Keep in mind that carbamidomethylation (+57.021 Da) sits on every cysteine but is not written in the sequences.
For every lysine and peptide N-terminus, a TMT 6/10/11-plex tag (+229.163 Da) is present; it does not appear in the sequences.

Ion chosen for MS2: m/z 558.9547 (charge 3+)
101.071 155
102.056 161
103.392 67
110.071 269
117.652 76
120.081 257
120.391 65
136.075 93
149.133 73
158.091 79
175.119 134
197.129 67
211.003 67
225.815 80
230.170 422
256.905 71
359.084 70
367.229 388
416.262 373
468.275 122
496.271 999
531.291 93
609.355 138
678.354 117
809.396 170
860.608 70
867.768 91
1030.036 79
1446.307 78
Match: HEIQEMFDQLR (prob. 99%)
Modified residues: only the fixed ones
Chemical formula: C70[13C]4H116N19[15N]O22S
Cleavages seen: 8 of 10
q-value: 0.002
Neutral mass: 1673.842 Da
Peak assignments:
m/z 101.071: imm Q
m/z 102.056: imm E
m/z 110.071: imm H
m/z 120.081: imm F
m/z 158.091: y1-NH3
m/z 175.119: y1
m/z 230.170: tag ion
m/z 367.229: b1
m/z 416.262: y3
m/z 468.275: a2
m/z 496.271: b2
m/z 531.291: y4
m/z 609.355: b3
m/z 678.354: y5
m/z 809.396: y6

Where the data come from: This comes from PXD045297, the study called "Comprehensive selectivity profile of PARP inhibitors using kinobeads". Taxon: Homo sapiens. Protease: trypsin.